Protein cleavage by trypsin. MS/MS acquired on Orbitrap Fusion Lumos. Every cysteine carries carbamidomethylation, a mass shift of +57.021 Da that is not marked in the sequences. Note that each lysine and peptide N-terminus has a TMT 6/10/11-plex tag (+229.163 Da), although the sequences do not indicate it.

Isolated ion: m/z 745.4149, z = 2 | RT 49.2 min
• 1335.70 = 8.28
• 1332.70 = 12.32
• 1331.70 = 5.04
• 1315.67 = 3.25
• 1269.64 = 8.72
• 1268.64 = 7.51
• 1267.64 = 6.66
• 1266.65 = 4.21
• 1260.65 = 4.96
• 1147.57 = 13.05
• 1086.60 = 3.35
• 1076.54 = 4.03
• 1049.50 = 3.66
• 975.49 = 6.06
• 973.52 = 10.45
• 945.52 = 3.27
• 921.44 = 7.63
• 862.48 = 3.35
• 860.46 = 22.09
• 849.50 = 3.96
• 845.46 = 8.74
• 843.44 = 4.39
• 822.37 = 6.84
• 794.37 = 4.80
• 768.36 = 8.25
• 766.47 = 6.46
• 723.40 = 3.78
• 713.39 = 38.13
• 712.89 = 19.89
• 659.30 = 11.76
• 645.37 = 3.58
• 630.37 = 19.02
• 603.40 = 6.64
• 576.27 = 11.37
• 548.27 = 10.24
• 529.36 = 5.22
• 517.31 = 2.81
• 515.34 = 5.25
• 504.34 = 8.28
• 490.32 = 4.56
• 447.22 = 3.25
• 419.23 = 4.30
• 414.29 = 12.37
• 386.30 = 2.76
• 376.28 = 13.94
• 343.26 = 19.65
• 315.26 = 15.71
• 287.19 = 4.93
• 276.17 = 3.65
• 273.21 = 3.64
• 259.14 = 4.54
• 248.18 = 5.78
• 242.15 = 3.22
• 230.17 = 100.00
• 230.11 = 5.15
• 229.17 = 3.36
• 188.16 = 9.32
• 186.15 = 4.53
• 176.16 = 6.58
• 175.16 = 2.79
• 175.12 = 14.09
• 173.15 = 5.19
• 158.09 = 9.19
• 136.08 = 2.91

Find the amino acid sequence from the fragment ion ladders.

The precursor ion (m/z 745.4149, charge 2+) has a neutral mass of 1488.815 Da.

y ladder (C-terminus first), start = water + proton (19.018):
y1 175.12: +156.10 = R
y2 276.17: +101.05 = T
y4 517.31: +241.14 = a gap that may be L/I + Q (this step gives no order)
y5 645.37: +128.06 = Q
y7 860.46: +215.09 = a gap that may be N + T, or Q + S (this step gives no order)
y8 975.49: +115.03 = D
y9 1076.54: +101.05 = T
y10 1147.57: +71.03 = A
The last y ion falls 342.25 short of MH+, which corresponds to L/I with the terminal +229.16

b fragments, read from the N-terminus, starting with one proton (1.007):
b1 343.26: +342.25 = L/I with the terminal +229.16
b2 414.29: +71.03 = A
b3 515.34: +101.05 = T
b4 630.37: +115.03 = D
b6 845.46: +215.09 = a gap that may be N + T, or Q + S (this step gives no order)
b7 973.52: +128.06 = Q
b8 1086.60: +113.08 = L/I
Remaining mass between the last b ion and MH+ - H2O: 385.21 = residues not identified by this step

Joining the ladders at b 1086.60 and y 276.17: 128.06 = Q

Reading, N- to C-terminus: LATD(215.09 Da)QLQTR (unresolved stretches are given as masses). L is written for L/I.

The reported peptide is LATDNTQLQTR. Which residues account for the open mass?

- NT: calculated 215.091, observed 215.09
The whole peptide comes to 1488.810 Da, against 1488.815 measured.

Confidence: secure, 99%
Ions assigned: 230.17 tag ion, 860.46 y7, 343.26 b1, 630.37 b4, 315.26 a1, 175.12 y1, 1147.57 y10, 414.29 b2, 973.52 b7, 158.09 y1-NH3, 845.46 b6, 975.49 y8, 515.34 b3, 259.14 y2-NH3, 843.44 y7-NH3, 1076.54 y9, 276.17 y2, 645.37 y5, 1086.60 b8, 945.52 a7, 517.31 y4, 386.30 a2